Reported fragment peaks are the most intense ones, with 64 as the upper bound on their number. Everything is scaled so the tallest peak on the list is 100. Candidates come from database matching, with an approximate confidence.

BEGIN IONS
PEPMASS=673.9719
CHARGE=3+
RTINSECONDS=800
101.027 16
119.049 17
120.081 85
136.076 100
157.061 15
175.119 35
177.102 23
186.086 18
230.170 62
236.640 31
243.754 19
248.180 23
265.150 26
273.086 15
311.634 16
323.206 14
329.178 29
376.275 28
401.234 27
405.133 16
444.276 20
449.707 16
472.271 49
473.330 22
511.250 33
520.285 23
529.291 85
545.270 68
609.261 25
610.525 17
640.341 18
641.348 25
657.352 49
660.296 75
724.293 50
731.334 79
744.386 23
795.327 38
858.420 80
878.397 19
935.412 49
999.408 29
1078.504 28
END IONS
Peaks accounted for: 136.076 = Imm-Y, 120.081 = Imm-F, 529.291 = b4, 858.420 = b7, 731.334 = y7-64, 660.296 = y6-64, 545.270 = y5-64, 230.170 = cleaved tag, 724.293 = y6, 472.271 = b3, 657.352 = b5, 795.327 = y7, 175.119 = y1, 999.408 = y9, 1078.504 = b9, 401.234 = b2, 609.261 = y5, 744.386 = b6, 444.276 = a3, 878.397 = y8-64, 186.086 = internal-NA
Peptide: (+229.16)-GNAGQSNYGFAN(+0.98)SAM(+15.99)ER (0.98)
Formula: C80[13C]4H127N24[15N]O31S | Precursor mass error: -0.8 ppm | Share of listed intensity explained: 68% | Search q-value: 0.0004 | Organism: Gallus gallus | Neutral mass: 2018.894 Da | Order not shown by the fragments: G1-N2, S13-E16

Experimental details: Source organism: Gallus gallus. Experimental condition: strain: specific-pathogen-free chicken; material: bursa of Fabricius; fraction: 5. Proteins were digested with trypsin. Which instrument and fragmentation? Q Exactive Plus and HCD.